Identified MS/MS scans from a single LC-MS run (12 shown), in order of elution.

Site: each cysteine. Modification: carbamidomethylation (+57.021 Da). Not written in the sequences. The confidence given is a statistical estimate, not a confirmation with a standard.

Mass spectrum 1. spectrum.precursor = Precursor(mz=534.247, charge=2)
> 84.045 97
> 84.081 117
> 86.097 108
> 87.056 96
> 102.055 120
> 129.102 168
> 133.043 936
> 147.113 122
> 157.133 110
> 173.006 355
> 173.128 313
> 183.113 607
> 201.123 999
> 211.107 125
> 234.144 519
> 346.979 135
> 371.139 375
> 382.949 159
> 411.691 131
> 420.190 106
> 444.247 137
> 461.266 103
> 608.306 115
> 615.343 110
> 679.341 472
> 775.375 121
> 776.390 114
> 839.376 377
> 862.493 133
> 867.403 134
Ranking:
#1 EVCAM[+15.9949]QVSK: confident, 99%
Matched peaks:
imm(E-18): 84.045
imm(K-17): 84.081
a(1): 102.055
y(1)-18: 129.102
imm(C(cam)): 133.043
y(1): 147.113
a(2): 201.123
b(2)-18: 211.107
y(2): 234.144
b(3)-18: 371.139
y(7)^2+: 420.190
y(4)-17: 444.247
y(4): 461.266
y(5): 608.306
y(6)-64: 615.343
y(6): 679.341
y(7)-64: 775.375
y(7): 839.376

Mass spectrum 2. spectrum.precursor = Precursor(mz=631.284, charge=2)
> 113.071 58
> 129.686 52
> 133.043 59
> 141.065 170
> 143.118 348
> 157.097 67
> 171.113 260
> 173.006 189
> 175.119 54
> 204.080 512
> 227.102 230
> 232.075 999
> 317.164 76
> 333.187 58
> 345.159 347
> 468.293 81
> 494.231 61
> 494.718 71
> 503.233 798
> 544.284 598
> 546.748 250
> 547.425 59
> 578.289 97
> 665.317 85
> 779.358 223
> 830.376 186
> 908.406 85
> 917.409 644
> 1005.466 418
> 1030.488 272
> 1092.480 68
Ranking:
#1 CAISGNDPNTGR: confident, 99%
Matched peaks:
a(1): 133.043
y(1): 175.119
a(2): 204.080
b(2): 232.075
a(3): 317.164
y(3): 333.187
b(3): 345.159
y(5): 544.284
y(8): 830.376
y(9): 917.409
y(10): 1030.488
Apparently also in the isolation window: GISPENSSTGSAR (2+, m/z 631.80): b(2) 171.113, y(6) 578.289, y(7) 665.317, y(9) 908.406, y(10) 1005.466

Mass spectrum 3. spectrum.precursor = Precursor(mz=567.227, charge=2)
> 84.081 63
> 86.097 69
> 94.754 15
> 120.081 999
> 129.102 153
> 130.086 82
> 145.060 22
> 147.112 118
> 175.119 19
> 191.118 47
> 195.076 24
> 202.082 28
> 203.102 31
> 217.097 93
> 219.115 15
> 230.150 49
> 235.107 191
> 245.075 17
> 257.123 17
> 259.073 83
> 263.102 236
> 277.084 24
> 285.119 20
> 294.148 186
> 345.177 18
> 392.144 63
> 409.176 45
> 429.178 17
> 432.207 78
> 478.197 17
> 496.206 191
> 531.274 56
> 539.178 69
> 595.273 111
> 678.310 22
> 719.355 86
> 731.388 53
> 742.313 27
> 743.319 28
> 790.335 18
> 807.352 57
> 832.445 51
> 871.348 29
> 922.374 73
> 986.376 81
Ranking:
#1 FDEM[+15.9949]VSDM[+15.9949]K: confident, 99%
Matched peaks:
imm(K-17): 84.081
imm(F): 120.081
y(1)-18: 129.102
y(1)-17: 130.086
y(1): 147.112
y(2)-64: 230.150
a(2): 235.107
int(DE): 245.075
int(EM[+15.9949]-18): 259.073
b(2): 263.102
int(EM[+15.9949]): 277.084
y(2): 294.148
y(3)-64: 345.177
b(3): 392.144
y(3): 409.176
y(4)-64: 432.207
y(4)-18: 478.197
y(4): 496.206
y(5)-64: 531.274
b(4): 539.178
y(5): 595.273
y(6)-64: 678.310
y(6): 742.313
y(7)-64: 807.352
y(7): 871.348
y(8)-64: 922.374
y(8): 986.376

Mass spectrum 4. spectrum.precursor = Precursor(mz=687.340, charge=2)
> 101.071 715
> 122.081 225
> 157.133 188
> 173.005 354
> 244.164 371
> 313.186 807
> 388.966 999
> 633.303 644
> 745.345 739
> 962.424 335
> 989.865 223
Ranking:
#1 LAQVVDDPQCTK: fairly confident, 90%
Matched peaks:
imm(Q): 101.071
a(2): 157.133
b(3): 313.186
y(5): 633.303
y(8): 962.424

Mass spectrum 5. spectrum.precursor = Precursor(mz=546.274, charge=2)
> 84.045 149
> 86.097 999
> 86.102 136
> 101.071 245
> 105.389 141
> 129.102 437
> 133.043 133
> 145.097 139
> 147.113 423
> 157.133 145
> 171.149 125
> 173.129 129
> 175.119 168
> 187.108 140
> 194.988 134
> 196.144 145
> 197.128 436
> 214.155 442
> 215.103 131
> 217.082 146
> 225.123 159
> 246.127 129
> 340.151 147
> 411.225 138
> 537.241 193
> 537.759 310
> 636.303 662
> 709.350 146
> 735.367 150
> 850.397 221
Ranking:
#1 QLDVVCETK: confident, 99%
Matched peaks:
imm(E-18): 84.045
imm(L/I): 86.097
a(1): 101.071
y(1)-18: 129.102
imm(C(cam)): 133.043
y(1): 147.113
int(DV-28): 187.108
a(2): 214.155
int(DV): 215.103
b(2)-17: 225.123
b(3)-17: 340.151
y(4): 537.241
precursor-17^2+: 537.759
y(5): 636.303
y(6): 735.367
y(7): 850.397

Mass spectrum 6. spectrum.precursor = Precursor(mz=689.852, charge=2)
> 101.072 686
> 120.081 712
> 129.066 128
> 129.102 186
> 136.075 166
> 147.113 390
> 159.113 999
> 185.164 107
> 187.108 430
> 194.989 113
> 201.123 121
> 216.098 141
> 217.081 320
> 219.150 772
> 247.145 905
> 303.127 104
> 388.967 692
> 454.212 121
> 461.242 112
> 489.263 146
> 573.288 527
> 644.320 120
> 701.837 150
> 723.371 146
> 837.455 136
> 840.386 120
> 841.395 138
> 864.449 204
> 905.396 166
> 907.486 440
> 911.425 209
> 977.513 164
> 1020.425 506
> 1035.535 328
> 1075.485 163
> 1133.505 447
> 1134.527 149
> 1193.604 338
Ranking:
#1 AGNTGAALSFVNEK: fairly confident, 90%
Matched peaks:
a(2): 101.072
imm(F): 120.081
b(2): 129.066
y(1)-18: 129.102
y(1): 147.113
b(6)-18: 454.212
y(4): 489.263
y(6): 723.371
y(8): 907.486
y(10): 1035.535

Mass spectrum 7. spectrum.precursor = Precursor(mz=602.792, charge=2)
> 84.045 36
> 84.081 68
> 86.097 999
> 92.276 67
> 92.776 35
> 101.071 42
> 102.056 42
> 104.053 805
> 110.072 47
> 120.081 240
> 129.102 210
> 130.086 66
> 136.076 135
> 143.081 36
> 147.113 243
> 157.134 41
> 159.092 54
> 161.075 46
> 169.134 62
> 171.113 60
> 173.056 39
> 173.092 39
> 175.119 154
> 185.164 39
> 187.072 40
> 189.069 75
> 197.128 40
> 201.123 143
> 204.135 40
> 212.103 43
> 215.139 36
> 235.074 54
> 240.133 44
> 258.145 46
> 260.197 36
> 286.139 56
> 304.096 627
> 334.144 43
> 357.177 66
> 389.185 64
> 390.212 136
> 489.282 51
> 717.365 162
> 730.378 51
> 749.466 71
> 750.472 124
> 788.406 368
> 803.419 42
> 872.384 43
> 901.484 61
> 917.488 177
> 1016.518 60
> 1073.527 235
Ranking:
#1 MGDLANNVGWK: confident, 99%
Matched peaks:
imm(K-17): 84.081
imm(L/I): 86.097
imm(M): 104.053
y(1)-18: 129.102
y(1)-17: 130.086
y(1): 147.113
imm(W): 159.092
a(2): 161.075
int(GD): 173.056
b(2): 189.069
int(GDL): 286.139
b(3): 304.096
int(GDLA): 357.177
y(3): 390.212
y(4): 489.282
y(6): 717.365
y(7): 788.406
b(9): 872.384
y(8): 901.484
y(9): 1016.518
y(10): 1073.527

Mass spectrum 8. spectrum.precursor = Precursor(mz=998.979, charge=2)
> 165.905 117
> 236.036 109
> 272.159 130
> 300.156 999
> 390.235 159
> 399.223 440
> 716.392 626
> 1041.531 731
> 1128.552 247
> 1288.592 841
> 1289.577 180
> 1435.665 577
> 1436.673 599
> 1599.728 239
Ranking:
#1 ADIVYFCSPNNPTGAAATK: fairly confident, 90%
Matched peaks:
a(3): 272.159
b(3): 300.156
y(4): 390.235
b(4): 399.223
y(8): 716.392
y(11): 1041.531
y(12): 1128.552
y(13): 1288.592
y(14): 1435.665
y(14) M+1: 1436.673

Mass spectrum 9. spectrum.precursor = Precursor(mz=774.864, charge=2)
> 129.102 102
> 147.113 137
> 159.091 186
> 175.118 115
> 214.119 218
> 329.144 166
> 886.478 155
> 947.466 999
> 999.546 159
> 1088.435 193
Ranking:
#1 VNDCIGEEVESVAK: fairly confident, 90%
Matched peaks:
y(1)-18: 129.102
y(1): 147.113
b(2): 214.119
b(3): 329.144
y(9): 947.466

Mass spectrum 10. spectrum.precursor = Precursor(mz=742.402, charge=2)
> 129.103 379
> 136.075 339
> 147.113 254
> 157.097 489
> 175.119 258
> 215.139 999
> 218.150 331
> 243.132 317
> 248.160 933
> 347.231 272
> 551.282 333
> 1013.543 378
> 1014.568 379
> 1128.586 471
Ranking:
#1 EILDGDNGPILVTK: fairly confident, 90%
Matched peaks:
y(1)-18: 129.103
y(1): 147.113
a(2): 215.139
b(2): 243.132
y(2): 248.160
y(3): 347.231
y(10): 1013.543
y(11): 1128.586

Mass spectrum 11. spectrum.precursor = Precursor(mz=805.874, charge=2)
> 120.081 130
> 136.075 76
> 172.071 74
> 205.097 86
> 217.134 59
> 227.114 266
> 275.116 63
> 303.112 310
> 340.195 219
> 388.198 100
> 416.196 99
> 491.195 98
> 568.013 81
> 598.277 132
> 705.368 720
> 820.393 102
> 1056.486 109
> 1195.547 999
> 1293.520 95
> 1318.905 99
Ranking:
#1 GGGMLPFMDPNVYGR: fairly confident, 90%
Matched peaks:
imm(F): 120.081
imm(Y): 136.075
b(3): 172.071
a(4): 275.116
b(4): 303.112
a(5): 388.198
b(5): 416.196
int(PFMD): 491.195
y(10)^2+: 598.277
y(6): 705.368
y(7): 820.393
y(10): 1195.547

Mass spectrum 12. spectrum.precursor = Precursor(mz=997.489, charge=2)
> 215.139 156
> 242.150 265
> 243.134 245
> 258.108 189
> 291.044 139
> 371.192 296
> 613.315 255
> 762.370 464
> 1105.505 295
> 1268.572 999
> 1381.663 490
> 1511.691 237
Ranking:
#1 EILQEIYDEVSSGNEIR: fairly confident, 90%
Matched peaks:
a(2): 215.139
int(LQ): 242.150
b(2): 243.134
int(QE): 258.108
int(LQE): 371.192
b(5): 613.315
y(7): 762.370
y(10): 1105.505
y(11): 1268.572
y(12): 1381.663

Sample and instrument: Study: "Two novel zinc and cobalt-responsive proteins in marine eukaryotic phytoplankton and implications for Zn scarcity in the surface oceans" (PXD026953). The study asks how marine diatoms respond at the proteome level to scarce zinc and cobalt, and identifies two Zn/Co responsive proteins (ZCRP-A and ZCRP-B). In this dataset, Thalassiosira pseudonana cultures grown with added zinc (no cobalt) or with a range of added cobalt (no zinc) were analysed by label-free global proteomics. Recorded for this sample: organism: Thalassiosira pseudonana; strain: CCMP1335; material: whole cells; treatment: zinc added (no cobalt); time: log phase; medium: EDTA-buffered trace metal seawater medium. The protein sample was treated with trypsin for digestion. Note that the instrument was Q Exactive.